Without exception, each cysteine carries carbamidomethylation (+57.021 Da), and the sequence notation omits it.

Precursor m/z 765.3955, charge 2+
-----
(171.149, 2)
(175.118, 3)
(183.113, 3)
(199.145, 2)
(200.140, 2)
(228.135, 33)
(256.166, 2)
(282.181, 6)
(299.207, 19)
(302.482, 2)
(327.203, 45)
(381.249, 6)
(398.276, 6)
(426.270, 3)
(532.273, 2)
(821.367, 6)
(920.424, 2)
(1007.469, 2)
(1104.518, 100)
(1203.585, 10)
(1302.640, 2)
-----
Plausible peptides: {"AGVVVPSVSSDEEVR": 0.99}
PTMs: none
Formula: C64H108N18O25
Monoisotopic mass: 1528.7733 Da
Share of listed intensity explained: 93%
Bonds covered: 8 of 14
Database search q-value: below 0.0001
Order not shown by the fragments: A1-V3, S9-D11, E12-V14
Fragment matches: int VV-CO 171.149, y1 175.118, int VV 199.145, a3 200.140, b3 228.135, int GVV 256.166, a4 299.207, b4 327.203, a5 398.276, b5 426.270, y4 532.273, y7 821.367, y8 920.424, y9 1007.469, y10 1104.518, y11 1203.585, y12 1302.640

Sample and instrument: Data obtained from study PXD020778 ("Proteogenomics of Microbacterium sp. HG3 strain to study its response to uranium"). Source organism: Microbacterium sp. Sample details: strain: HG3. Protein digestion was performed with trypsin. Tandem mass spectra were obtained on Q Exactive HF.